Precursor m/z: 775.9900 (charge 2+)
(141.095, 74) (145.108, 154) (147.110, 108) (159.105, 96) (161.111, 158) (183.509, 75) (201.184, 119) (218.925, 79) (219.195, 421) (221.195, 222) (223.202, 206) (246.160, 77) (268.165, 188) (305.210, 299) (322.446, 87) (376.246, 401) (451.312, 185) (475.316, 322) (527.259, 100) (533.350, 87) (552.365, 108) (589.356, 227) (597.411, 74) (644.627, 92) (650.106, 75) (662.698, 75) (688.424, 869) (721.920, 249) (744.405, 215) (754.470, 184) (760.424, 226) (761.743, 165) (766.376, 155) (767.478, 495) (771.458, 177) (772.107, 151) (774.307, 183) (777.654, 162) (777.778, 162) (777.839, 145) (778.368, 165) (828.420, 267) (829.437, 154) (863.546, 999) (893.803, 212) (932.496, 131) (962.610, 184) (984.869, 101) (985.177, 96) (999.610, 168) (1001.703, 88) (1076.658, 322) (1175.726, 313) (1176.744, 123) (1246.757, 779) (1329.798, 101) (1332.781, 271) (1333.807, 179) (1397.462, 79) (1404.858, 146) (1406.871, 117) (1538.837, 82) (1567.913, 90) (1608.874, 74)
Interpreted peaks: 451.312 (y1 +K(+304.21)); 552.365 (y2 +T); 863.546 (y5 +PTI); 962.610 (y6 +V); 1076.658 (y7 +N); 1175.726 (y8 +V); 376.246 (b1 +(+304.21)-A); 475.316 (b2 +V); 589.356 (b3 +N); 688.424 (b4 +V); 999.610 (b7 +PTI); 767.478 (precursor-NH3²⁺); 305.210 (whole tag)
Ranked matches:
#1 (+304.21)-AVNVPTITK(+304.21): 99%
Modified residues: an iTRAQ 8-plex tag on the N-terminus and an iTRAQ 8-plex tag on K9; Calculated mass: 1549.9653 Da; Mass error: +0.1 ppm; Matched intensity: 38%; Cleavages seen: 6 of 8; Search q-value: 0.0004; Protein match: Uncharacterized protein (PTTT1_LOCUS22877, A0A8J9SLX2); Organism: Phaeodactylum tricornutum; Stretches of unproven order: P5-I7

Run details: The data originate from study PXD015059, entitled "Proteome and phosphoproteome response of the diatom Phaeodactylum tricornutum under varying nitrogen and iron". Species: Phaeodactylum tricornutum. Enzyme used for proteolysis: trypsin. Acquisition was done on LTQ Orbitrap Velos.